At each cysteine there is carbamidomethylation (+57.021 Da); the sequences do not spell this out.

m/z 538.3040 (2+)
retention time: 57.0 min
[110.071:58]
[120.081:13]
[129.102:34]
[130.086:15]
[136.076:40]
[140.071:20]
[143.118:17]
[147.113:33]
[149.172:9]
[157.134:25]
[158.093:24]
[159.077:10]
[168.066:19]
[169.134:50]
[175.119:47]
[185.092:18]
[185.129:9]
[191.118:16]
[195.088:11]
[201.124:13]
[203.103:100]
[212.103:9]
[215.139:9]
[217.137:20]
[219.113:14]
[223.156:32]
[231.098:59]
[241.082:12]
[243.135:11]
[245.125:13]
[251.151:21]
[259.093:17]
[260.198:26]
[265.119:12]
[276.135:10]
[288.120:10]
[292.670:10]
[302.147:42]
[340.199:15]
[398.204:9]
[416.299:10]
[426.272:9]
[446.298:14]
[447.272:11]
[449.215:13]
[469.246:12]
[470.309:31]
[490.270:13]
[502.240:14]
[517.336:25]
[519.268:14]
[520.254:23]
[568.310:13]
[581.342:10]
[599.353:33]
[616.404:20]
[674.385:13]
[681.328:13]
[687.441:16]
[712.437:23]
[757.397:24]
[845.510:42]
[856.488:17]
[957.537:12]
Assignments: y1 +K 147.113, y2 +I 260.198, y4 +SV 446.298, y5 +A 517.336, y6 +V 616.404, y7 +A 687.441, y9 +GT 845.510, b2 +TE 231.098, b3 +G 288.120, y1-H2O 129.102, y1-NH3 130.086, a2 203.103
Interpretation: TEGTAVASVIK, 99%
Calculated mass: 1074.5921 Da | Cleavages seen: 8 of 10 | Stretches of unproven order: T1-E2, S8-V9

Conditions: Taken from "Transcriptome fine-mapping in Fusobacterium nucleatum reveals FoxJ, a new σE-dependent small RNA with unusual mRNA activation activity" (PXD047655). Sample source (organism): Fusobacterium nucleatum subsp. nucleatum ATCC 23726. Proteins were digested with trypsin. Spectra were acquired by HCD fragmentation; the instrument was Orbitrap Fusion.